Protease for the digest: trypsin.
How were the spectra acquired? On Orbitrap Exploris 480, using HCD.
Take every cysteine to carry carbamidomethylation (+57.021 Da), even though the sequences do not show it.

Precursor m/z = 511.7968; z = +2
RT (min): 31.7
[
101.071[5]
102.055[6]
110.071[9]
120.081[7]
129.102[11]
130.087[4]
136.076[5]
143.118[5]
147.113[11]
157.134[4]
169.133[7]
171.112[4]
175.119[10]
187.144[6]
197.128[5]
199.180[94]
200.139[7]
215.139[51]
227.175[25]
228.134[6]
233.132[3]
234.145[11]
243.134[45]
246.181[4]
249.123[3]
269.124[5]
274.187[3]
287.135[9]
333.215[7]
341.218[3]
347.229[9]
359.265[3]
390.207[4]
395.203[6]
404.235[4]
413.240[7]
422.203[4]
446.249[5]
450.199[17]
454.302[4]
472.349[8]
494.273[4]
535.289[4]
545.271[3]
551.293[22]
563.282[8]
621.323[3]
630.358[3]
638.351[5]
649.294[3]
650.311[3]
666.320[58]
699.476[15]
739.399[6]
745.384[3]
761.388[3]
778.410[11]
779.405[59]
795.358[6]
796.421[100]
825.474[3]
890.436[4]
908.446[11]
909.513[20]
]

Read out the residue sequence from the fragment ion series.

With m/z 511.7968 and charge 2+, the precursor has a neutral mass of 1021.579 Da.

y ladder, starting at 19.018 for water plus a proton, read from the C-terminus:
y1 147.113: +128.095 = K
y2 234.145: +87.032 = S
y3 347.229: +113.084 = L/I
y5 638.351: +291.122 = a gap consistent with Q + Y
y6 739.399: +101.048 = T
y7 796.421: +57.022 = G
y8 909.513: +113.092 = L/I
MH+ minus the last y ion: 113.07 = L/I

These singly charged ions give only part of the sequence: LLGT<gap 291.122>LSK. Mass does not tell L from I, so L stands for either.

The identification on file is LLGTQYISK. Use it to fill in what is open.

QY accounts for the 291.122 gap (calc. 291.122).
The peptide's calculated mass is 1021.581 Da.

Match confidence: firm
Peak annotations: 147.113 -> y1, 234.145 -> y2, 347.229 -> y3, 638.351 -> y5, 739.399 -> y6, 796.421 -> y7, 909.513 -> y8, 227.175 -> b2, 129.102 -> y1-H2O, 130.087 -> y1-NH3, 621.323 -> y5-NH3, 778.410 -> y7-H2O, 446.249 -> y8-H2O^2+, 199.180 -> a2, 143.118 -> int. LG-CO, 171.112 -> int. LG, 269.124 -> int. GTQ-H2O, 287.135 -> int. GTQ, 450.199 -> int. GTQY, 101.071 -> immonium Q, 136.076 -> immonium Y